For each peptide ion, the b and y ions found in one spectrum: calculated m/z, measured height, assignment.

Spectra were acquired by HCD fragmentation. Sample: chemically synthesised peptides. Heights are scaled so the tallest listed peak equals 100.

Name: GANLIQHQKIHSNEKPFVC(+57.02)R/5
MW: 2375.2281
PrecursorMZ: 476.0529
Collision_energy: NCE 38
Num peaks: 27
129.066 20 b2
175.119 13 y1
243.109 7 b3
335.150 8 y2
339.673 26 y5++
356.193 2 b4
403.721 3 y6++
425.208 4 y10+++
434.218 23 y3
462.903 1 y11+++
525.263 2 y8++
568.779 6 y9++
581.286 31 y4
593.974 8 y14+++
637.309 11 y10++
664.365 2 b12++
674.355 3 y16+++
678.339 100 y5
693.851 5 y11++
757.898 5 y12++
806.434 9 y6
821.928 2 y13++
890.457 3 y14++
935.477 3 y7
1049.520 4 y8
1136.552 5 y9
1273.611 3 y10

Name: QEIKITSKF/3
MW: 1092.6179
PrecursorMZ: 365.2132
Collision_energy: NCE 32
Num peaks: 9
166.086 84 y1
258.108 16 b2
294.181 100 y2
298.176 7 y5++
362.224 25 y6++
381.213 47 y3
464.777 15 b8++
482.261 98 y4
595.345 53 y5

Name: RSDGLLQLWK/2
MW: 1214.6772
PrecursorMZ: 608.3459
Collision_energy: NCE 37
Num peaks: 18
147.113 36 y1
244.140 2 b2
321.682 12 b6++
333.192 40 y2
359.167 26 b3
385.711 3 b7++
416.189 6 b4
442.253 1 b8++
446.276 8 y3
529.273 51 b5
535.293 5 b9++
574.335 2 y4
642.357 51 b6
687.419 1 y5
770.416 100 b7
857.524 2 y7
883.500 54 b8
1069.579 9 b9

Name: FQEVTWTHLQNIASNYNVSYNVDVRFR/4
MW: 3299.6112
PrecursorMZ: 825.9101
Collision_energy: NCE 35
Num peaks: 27
175.119 58 y1
276.134 100 b2
289.182 69 y4++
322.187 16 y2
405.177 36 b3
453.251 7 y7++
504.245 6 b4
577.357 84 y4
627.833 7 y10++
684.855 11 y11++
692.384 11 y5
766.386 14 y12++
823.408 14 y13++
866.924 27 y14++
885.434 8 b15++
899.449 6 y22+++
902.442 37 y15++
905.495 9 y7
958.984 12 y16++
1016.006 32 y17++
1068.558 8 y8
1080.035 51 y18++
1136.577 35 y19++
1142.563 7 b9
1155.591 17 y9
1205.107 19 y20++
1255.630 14 y21++

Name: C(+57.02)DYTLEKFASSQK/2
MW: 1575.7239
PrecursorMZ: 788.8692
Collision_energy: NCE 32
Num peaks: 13
147.113 38 y1
276.065 100 b2
362.203 27 y3
439.128 31 b3
449.235 24 y4
520.273 27 y5
540.176 20 b4
651.340 24 y11++
667.341 25 y6
795.436 37 y7
924.479 58 y8
1037.563 45 y9
1138.610 23 y10

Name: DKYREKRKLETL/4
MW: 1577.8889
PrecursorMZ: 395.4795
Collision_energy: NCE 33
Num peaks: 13
132.102 79 y1
233.150 13 y2
244.129 8 b2
282.150 2 b4++
406.575 9 b9+++
445.930 10 y10+++
449.589 34 b10+++
483.272 100 b11+++
488.770 4 b7++
552.817 17 b8++
609.359 7 b9++
673.881 22 b10++
692.336 8 b5

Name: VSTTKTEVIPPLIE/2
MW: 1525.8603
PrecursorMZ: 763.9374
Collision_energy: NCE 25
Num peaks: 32
148.060 2 y1
187.108 1 b2
261.145 13 y2
288.155 1 b3
374.229 1 y3
389.203 1 b4
423.732 1 b8++
471.281 5 y4
480.274 2 b9++
517.298 1 b5
528.800 10 b10++
568.334 100 y5
577.327 7 b11++
618.346 1 b6
620.363 1 y11++
633.869 6 b12++
670.887 1 y12++
681.418 3 y6
690.411 3 b13++
747.388 2 b7
780.487 1 y7
846.457 6 b8
959.541 48 b9
1010.577 1 y9
1056.594 2 b10
1138.672 1 y10
1153.646 1 b11
1239.719 1 y11
1266.730 7 b12
1340.767 1 y12
1379.814 1 b13
1427.799 1 y13

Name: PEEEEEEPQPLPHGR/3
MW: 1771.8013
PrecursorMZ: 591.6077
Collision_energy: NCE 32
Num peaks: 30
175.119 3 y1
185.103 1 y3++
227.103 13 b2
232.140 5 y2
233.630 12 y4++
290.172 1 y5++
338.698 8 y6++
356.145 17 b3
369.199 4 y3
402.727 1 y7++
451.254 8 y8++
466.252 78 y4
485.188 16 b4
515.775 1 y9++
579.336 6 y5
614.230 14 b5
644.818 1 y11++
676.389 100 y6
709.339 1 y12++
743.273 15 b6
773.860 1 y13++
804.448 3 y7
838.382 1 y14++
872.316 27 b7
901.500 8 y8
969.368 2 b8
1030.543 1 y9
1097.427 5 b9
1159.585 1 y10
1307.564 1 b11

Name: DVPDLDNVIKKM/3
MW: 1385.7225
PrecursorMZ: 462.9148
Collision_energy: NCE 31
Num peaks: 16
150.058 8 y1
215.103 25 b2
260.170 2 y4++
278.153 27 y2
366.725 4 y6++
406.248 19 y3
424.239 2 y7++
480.781 17 y8++
519.332 13 y4
538.294 23 y9++
586.821 100 y10++
618.401 3 y5
732.444 8 y6
847.471 9 y7
960.555 10 y8
1075.582 10 y9

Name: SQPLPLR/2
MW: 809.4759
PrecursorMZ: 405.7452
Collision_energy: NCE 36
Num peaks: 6
175.119 41 y1
216.098 18 b2
288.203 2 y2
385.256 51 y3
498.340 11 y4
595.393 100 y5